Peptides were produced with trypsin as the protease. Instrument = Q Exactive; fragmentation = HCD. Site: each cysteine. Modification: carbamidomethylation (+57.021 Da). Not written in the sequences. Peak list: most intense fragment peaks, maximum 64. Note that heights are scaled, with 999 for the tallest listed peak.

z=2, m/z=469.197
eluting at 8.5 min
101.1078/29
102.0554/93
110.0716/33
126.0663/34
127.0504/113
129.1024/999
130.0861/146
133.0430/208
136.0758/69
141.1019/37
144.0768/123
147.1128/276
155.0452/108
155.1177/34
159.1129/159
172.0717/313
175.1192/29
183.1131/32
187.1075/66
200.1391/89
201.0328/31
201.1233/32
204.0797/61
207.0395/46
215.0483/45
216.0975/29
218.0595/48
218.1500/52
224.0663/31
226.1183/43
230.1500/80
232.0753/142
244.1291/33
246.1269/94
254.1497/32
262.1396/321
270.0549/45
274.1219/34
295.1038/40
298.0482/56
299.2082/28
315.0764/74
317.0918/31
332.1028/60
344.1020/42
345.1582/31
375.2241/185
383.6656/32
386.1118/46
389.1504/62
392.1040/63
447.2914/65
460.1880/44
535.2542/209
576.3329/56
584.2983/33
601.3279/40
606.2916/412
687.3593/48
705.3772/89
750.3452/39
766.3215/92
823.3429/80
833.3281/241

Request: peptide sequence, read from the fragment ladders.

At charge 2+, a precursor m/z of 469.197 gives a neutral mass of 936.379 Da.

y series, C-terminal residue first, counted from water plus a proton (19.018):
y1 147.1128: +128.0950 = K
y2 262.1396: +115.0268 = D
y3 375.2241: +113.0845 = L/I
y4 535.2542: +160.0301 = C(+57.02)
y5 606.2916: +71.0374 = A
y6 766.3215: +160.0299 = C(+57.02)
y7 823.3429: +57.0214 = G
MH+ minus the last y ion: 114.04 = N

b ions, from the N-terminus, starting at a proton (1.007):
b2 172.0717: +171.0644 = a gap (could be G + N, in either order)
b3 332.1028: +160.0311 = C(+57.02)

The matching sequence is NGCACIDK, which has a calculated mass of 936.379 Da. The mass differences alone cannot distinguish L from I.

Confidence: very high, 99%
Identified fragments:
129.1024 y1-H2O
606.2916 y5
262.1396 y2
172.0717 b2
147.1128 y1
535.2542 y4
133.0430 immonium C(cam)
375.2241 y3
130.0861 y1-NH3
144.0768 a2
155.0452 b2-NH3
766.3215 y6
823.3429 y7
315.0764 b3-NH3
392.1040 int. CAC
389.1504 int. CID
332.1028 b3
386.1118 b4-NH3
460.1880 parent-H2O++
244.1291 y2-H2O
383.6656 y6++
345.1582 int. ACI
101.1078 immonium K